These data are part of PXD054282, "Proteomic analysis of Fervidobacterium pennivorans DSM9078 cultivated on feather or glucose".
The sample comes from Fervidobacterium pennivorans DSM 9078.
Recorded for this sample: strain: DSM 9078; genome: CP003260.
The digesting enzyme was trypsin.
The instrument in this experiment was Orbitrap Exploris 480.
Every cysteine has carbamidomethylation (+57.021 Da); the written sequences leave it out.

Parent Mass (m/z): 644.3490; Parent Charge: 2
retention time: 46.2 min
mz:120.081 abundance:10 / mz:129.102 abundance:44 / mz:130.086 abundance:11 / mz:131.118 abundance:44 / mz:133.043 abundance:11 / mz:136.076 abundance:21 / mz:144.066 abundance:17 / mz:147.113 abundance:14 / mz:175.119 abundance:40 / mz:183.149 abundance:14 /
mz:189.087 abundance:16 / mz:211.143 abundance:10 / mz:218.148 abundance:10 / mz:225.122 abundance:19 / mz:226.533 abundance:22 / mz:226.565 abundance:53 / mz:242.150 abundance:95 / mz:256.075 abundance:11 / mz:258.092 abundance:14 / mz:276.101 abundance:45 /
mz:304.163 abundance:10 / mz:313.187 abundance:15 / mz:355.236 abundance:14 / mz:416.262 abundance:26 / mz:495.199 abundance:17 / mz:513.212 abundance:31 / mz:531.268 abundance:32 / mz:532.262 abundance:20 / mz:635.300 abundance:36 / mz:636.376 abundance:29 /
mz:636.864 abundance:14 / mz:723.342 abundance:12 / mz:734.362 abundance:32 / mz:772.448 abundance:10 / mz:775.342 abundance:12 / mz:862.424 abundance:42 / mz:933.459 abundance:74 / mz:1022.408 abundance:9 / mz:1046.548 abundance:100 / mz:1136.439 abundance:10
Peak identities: 175.119 (y1), 304.163 (y2), 635.300 (y5), 734.362 (y6), 862.424 (y7), 933.459 (y8), 1046.548 (y9), 242.150 (b2), 355.236 (b3), 225.122 (b2-NH3), 636.376 (b6-NH3), 313.187 (int(QLA))
Shortlist:
* LQLAQVTTEER, probability 0.99
Modified residues: none; Molecular formula: C54H94N16O20; Mass error: +0.3 ppm; Backbone bonds with an ion: 7 of 10